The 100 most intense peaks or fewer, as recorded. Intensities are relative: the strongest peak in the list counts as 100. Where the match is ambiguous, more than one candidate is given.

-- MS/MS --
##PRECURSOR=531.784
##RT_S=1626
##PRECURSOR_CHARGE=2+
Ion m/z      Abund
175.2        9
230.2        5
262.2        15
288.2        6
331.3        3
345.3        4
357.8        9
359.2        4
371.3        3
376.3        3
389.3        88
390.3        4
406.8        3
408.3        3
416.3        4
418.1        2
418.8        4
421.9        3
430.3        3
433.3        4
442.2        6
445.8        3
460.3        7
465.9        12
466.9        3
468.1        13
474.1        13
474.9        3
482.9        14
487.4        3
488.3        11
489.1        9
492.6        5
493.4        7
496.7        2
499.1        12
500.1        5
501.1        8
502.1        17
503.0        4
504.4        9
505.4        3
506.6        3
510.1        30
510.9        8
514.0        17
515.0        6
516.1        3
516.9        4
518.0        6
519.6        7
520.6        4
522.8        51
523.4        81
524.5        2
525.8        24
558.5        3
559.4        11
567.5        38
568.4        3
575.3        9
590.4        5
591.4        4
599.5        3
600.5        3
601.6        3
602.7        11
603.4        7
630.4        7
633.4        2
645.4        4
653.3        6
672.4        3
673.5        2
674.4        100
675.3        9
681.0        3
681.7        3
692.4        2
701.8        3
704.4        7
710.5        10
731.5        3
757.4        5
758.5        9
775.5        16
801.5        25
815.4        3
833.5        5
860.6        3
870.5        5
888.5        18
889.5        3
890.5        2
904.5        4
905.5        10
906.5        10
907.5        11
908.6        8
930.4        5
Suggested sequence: [TMT6plex]-EEADTLR
Conf.: 98%
Modifications: a TMT 6/10/11-plex tag on the N-terminus; Molecular formula: C41[13C]4H76N11[15N]O17; Calculated monoisotopic mass: 1061.5556 Da; Bond coverage: 6 of 6; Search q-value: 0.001; Protein: Mitotic spindle assembly checkpoint protein MAD1 (MAD1L1, Q9Y6D9); Measured neutral mass: 1061.553 Da
Ion assignments: y1 = 175.2, y3 = 389.3, y4 = 504.4, y5 = 575.3, y6 = 704.4, b1 = 359.2, b2 = 488.3, b3 = 559.4, b4 = 674.4, b5 = 775.5, b6 = 888.5, y3-H2O = 371.3, b5-H2O = 757.4, a1 = 331.3, a2 = 460.3, precursor-H2O++ = 522.8, y3 isotope = 390.3, y4 isotope = 505.4, b4 isotope = 675.3, b6 isotope = 889.5

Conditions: In terms of species, the sample is from Homo sapiens. Digestion protease: trypsin. MS2 spectra: CID, acquired on Orbitrap Fusion Lumos. Fragments were measured at unit resolution, so match them within 0.5 m/z.